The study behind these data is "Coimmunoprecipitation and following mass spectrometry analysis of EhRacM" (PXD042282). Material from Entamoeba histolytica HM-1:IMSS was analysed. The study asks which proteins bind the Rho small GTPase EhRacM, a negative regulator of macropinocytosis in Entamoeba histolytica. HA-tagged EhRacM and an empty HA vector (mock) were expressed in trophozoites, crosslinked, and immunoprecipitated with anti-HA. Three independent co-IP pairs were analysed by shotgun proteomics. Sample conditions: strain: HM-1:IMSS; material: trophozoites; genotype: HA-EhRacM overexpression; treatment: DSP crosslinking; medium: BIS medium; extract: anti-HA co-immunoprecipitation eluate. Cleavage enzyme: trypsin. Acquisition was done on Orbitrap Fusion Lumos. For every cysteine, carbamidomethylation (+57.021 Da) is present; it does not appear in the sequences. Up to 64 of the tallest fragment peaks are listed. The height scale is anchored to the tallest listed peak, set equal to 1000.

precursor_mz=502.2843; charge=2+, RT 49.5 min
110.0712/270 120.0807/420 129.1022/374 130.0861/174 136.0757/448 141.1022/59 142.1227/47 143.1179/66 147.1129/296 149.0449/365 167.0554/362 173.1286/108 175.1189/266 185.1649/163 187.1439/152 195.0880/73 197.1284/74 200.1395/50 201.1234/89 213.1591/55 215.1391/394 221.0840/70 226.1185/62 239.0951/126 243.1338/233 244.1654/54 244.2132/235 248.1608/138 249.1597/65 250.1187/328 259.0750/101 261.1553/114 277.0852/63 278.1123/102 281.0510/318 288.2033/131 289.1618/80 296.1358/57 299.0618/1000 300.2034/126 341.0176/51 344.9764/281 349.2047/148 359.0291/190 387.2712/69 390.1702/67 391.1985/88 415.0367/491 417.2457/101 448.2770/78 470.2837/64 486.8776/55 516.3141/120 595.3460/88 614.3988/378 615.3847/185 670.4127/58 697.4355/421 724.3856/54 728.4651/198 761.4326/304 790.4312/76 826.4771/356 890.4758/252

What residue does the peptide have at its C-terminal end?
Residue: arginine (R).

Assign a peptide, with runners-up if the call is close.
IEM(ox)INVIR (prob. 99%)

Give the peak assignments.
m/z 175.1189: y1 +R
m/z 288.2033: y2 +I
m/z 387.2712: y3 +V
m/z 614.3988: y5 +IN
m/z 761.4326: y6 +M(ox)
m/z 890.4758: y7 +E
m/z 243.1338: b2 +IE
m/z 390.1702: b3 +M(ox)
m/z 697.4355: y6-CH4SO
m/z 826.4771: y7-CH4SO
m/z 215.1391: a2
m/z 470.2837: p-CH4SO^2

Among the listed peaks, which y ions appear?
y1, y2, y3, y5, y6 and y7.